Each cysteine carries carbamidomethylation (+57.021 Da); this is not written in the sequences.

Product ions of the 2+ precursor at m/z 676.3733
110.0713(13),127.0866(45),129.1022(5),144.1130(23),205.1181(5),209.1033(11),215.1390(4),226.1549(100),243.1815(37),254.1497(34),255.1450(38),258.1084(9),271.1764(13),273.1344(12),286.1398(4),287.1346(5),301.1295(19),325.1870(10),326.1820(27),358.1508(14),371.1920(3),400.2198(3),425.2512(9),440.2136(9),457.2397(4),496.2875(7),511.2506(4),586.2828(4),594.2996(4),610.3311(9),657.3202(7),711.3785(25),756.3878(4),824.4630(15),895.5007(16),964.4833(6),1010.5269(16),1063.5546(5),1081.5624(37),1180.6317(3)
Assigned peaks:
255.1450 y2 +HV
326.1820 y3 +A
425.2512 y4 +V
496.2875 y5 +A
610.3311 y6 +N
711.3785 y7 +T
824.4630 y8 +L
895.5007 y9 +A
1010.5269 y10 +D
1081.5624 y11 +A
1180.6317 y12 +V
271.1764 b2 +(+43.01)-KV
457.2397 b4 +AD
1063.5546 y11-H2O
254.1497 b2-NH3
325.1870 b3-NH3
440.2136 b4-NH3
511.2506 b5-NH3
144.1130 a1
243.1815 a2
209.1033 internal AH
215.1390 internal LT
258.1084 internal ADA
286.1398 internal VAD
287.1346 internal TNA
371.1920 internal ADAL
400.2198 internal ALTN
110.0713 Imm-H
Candidate: (+43.01)-KVADALTNAVAHV - 90%; or K(+43.01)VADALTNAVAHV - 10%
These differ only in where the modification sits.
PTMs: carbamylation on the N-terminus
Share of listed intensity explained: 64%
Bonds covered: 11 of 12
From protein: Hemoglobin subunit alpha (HBA1, P69905)
Species: Homo sapiens
Neutral mass: 1350.732 Da
Order not fixed by the main ion series: H12-V13

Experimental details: Organism: Homo sapiens. Conditions of this sample: clinical group: histologically normal; time: adult; material: lung; extract: basic reversed-phase peptide fractionation; method: basic reversed-phase fractionation, LTQ Orbitrap Velos; fraction: 24. Fragmented using HCD.